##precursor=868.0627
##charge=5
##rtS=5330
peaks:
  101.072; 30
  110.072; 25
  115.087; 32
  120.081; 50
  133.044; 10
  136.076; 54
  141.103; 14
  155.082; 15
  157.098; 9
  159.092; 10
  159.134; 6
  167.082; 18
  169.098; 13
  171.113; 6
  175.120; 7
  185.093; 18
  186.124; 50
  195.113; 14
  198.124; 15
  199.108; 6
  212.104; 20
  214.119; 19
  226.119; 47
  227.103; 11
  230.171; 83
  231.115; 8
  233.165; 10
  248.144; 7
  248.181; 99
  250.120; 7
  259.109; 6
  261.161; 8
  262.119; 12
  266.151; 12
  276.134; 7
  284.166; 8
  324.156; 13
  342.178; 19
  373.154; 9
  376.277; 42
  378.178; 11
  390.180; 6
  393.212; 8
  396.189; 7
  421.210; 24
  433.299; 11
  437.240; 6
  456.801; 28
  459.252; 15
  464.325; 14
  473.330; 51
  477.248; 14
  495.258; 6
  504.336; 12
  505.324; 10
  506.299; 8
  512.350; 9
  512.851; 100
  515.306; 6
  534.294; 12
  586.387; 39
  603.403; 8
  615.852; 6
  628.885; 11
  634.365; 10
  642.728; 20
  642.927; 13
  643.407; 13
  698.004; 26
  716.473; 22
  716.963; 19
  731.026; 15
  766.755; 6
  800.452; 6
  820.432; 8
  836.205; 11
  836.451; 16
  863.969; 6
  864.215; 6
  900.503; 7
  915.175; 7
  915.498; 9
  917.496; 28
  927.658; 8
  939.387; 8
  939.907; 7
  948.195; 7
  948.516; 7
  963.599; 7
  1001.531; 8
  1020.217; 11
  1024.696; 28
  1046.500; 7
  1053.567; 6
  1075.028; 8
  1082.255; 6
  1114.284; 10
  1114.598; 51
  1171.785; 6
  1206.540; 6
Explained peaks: 120.081 [immonium F], 133.044 [immonium C(cam)], 171.113 [b2], 212.104 [internal-PGG], 230.171 [tag ion], 324.156 [internal-PPE], 376.277 [y1], 396.189 [internal-PGGPS], 421.210 [internal-PPPE], 437.240 [internal-PPEL], 464.325 [y4(2+)], 473.330 [y2], 495.258 [internal-PGGPSV], 504.336 [y5-17(2+)], 512.851 [y5(2+)], 534.294 [internal-PPPEL], 586.387 [y6(2+)], 642.728 [y14(3+)], 642.927 [y7(2+)], 1001.531 [b7], 1024.696 [y5]
Proposed sequence: AVDPTC(+57.02)K(+229.16)PSPC(+57.02)DC(+57.02)C(+57.02)PPPELPGGPSVFIFPPK(+229.16)PK(+229.16)
Certainty: fairly high
Close rivals: nothing close
Formula: C187[13C]12H310N43[15N]3O53S4
Theoretical neutral mass: 4335.2173 Da
Mass error: +13.8 ppm
Share of listed intensity explained: 33%
Cleavages seen: 9 of 32
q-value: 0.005
Protein match: Ig-like domain-containing protein (A0A3Q1M3L6)
Location: 122-154
Order not fixed by the main ion series: A1-V2, D3-K7, P8-L19, P20-F26, P30-K31

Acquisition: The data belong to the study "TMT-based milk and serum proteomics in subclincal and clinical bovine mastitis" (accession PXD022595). The sample under study is from Bos taurus. Naturally occurring bovine mastitis was studied by quantifying milk and serum proteome changes in healthy cows, cows with subclinical mastitis and cows with clinical mastitis. Samples from individual cows were TMT sixplex labelled together with a pooled internal standard and analysed by shotgun LC-MS/MS; these runs are the serum sets. Sample details: material: serum. Protein cleavage by trypsin. Spectra were acquired on Q Exactive.